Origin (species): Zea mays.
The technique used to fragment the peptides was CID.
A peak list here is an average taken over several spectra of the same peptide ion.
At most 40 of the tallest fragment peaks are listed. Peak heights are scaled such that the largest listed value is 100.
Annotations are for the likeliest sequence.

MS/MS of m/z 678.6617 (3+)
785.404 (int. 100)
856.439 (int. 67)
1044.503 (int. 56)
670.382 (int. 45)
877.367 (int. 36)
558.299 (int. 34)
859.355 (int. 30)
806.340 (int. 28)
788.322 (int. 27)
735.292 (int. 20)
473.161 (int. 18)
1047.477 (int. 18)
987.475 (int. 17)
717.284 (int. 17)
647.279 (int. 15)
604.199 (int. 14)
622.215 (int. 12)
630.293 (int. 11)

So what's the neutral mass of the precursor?
Neutral mass: 2032.963 Da; formula: (m/z − 1.00728) × 3.

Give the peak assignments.
- 670.38: y6+
- 785.40: y7+
- 856.44: y8+
- 987.48: y9+
- 1044.50: y10+
- 622.22: b5+
- 735.29: b6+
- 806.34: b7+
- 877.37: b8+
- 1047.48: b10+
- 473.16: b4-H2O+
- 604.20: b5-H2O+
- 717.28: b6-H2O+
- 788.32: b7-H2O+
- 859.36: b8-H2O+

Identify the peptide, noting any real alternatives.
ETMEMLAALGMADLPGVER, confident

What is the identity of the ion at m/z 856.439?
m/z 856.439 is labelled y8+, which refers to the last 8 residues (ADLPGVER), charge 1+.

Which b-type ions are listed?
b5, b6, b7, b8 and b10.

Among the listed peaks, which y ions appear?
y6, y7, y8, y9 and y10.